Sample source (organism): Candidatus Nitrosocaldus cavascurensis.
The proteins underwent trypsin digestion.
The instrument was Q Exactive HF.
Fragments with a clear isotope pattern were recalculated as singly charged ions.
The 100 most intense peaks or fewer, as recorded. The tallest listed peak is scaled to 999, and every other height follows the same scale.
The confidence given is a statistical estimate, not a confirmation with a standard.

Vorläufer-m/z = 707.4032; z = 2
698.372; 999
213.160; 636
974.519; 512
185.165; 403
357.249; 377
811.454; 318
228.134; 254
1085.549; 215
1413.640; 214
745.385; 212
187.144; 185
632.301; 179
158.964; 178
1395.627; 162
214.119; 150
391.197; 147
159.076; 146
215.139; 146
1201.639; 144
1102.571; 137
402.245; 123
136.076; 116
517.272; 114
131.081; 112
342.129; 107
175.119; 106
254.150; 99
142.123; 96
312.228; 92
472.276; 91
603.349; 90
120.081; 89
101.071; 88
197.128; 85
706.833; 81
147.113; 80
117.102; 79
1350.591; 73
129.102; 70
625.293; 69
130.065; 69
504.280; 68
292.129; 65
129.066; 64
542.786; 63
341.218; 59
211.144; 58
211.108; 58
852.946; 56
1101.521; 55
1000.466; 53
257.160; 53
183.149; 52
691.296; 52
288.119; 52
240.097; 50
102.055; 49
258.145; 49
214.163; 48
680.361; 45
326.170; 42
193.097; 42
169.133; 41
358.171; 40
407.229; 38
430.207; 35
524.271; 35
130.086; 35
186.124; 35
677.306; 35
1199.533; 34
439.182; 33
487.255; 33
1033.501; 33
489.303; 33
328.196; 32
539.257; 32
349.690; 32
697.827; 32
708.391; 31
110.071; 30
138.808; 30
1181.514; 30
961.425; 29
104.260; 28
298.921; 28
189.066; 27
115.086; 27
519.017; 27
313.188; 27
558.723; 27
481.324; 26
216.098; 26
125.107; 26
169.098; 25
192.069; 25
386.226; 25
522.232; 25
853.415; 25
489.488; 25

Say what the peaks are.
147.113 y1 +K; 357.249 y3 +PI; 472.276 y4 +D; 698.372 y6 +PE; 349.690 y6²⁺; 811.454 y7 +I; 974.519 y8 +Y; 1102.571 y9 +Q; 1201.639 y10 +V; 213.160 b2 +VL; 312.228 b3 +V; 603.349 b5 +QY; 129.102 y1-H2O; 130.086 y1-NH3; 680.361 y6-H2O; 1085.549 y9-NH3; 542.786 y9-H2O²⁺; 185.165 a2; 183.149 int IP-CO; 211.144 int IP; 228.134 int VQ; 292.129 int QY; 326.170 int DPI; 341.218 int LVQ; 342.129 int PED; 391.197 int VQY; 439.182 int PEDP; 504.280 int LVQY; 101.071 immonium Q; 102.055 immonium E; 136.076 immonium Y; 214.163 b2 M+1

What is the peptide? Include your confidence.
VLVQYIPEDPIK (0.99)

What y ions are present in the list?
y1, y3, y4, y6, y7, y8, y9 and y10.